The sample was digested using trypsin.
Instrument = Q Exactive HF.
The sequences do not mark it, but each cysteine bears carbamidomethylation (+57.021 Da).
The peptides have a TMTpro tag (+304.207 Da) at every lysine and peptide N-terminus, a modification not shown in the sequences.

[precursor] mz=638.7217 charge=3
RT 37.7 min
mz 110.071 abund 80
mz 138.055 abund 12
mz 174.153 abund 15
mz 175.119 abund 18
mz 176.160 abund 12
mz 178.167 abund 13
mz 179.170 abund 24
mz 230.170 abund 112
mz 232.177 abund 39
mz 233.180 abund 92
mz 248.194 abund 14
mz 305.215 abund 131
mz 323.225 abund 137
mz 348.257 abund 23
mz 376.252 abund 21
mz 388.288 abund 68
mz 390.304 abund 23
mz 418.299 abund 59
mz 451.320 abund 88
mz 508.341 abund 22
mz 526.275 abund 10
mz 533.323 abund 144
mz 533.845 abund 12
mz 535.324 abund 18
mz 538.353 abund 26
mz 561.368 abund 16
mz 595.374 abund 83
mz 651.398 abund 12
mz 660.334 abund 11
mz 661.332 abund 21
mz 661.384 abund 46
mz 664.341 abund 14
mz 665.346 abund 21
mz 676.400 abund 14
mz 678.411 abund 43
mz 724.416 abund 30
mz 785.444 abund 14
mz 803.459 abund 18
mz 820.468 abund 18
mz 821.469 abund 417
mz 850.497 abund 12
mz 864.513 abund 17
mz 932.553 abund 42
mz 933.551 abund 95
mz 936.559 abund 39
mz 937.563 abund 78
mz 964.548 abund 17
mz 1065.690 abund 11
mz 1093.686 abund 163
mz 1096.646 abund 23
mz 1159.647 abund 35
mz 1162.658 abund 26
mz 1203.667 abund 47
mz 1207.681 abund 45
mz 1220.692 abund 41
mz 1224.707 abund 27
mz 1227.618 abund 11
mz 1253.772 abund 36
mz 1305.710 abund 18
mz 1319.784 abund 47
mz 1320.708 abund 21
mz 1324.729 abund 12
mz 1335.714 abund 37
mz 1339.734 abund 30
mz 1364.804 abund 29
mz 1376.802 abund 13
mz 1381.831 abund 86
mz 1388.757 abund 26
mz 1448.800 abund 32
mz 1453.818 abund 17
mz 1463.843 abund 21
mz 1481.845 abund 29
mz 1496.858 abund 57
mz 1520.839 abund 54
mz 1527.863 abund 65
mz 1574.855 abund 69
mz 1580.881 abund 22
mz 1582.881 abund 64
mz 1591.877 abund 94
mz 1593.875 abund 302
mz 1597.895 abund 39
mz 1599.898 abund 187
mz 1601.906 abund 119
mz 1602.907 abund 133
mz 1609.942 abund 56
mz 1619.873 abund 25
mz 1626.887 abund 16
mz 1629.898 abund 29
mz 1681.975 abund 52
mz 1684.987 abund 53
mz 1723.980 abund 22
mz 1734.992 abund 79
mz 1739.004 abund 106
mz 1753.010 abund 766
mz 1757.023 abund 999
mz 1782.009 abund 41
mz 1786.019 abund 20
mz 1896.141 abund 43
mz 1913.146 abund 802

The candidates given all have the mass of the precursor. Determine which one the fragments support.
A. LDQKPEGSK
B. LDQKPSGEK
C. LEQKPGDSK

A = LDQKPEGSK. Matched b and y ions stand at 15 for A, 11 for B and 6 for C.

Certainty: 0.99
Peak assignments:
* 451.320 = y1
* 538.353 = y2
* 595.374 = y3
* 724.416 = y4
* 821.469 = y5
* 1253.772 = y6
* 1381.831 = y7
* 1496.858 = y8
* 418.299 = b1
* 533.323 = b2
* 661.384 = b3
* 1093.686 = b4
* 1319.784 = b6
* 1376.802 = b7
* 1463.843 = b8
* 803.459 = y5-H2O
* 1364.804 = y7-NH3
* 390.304 = a1
* 1065.690 = a4
* 305.215 = tag ion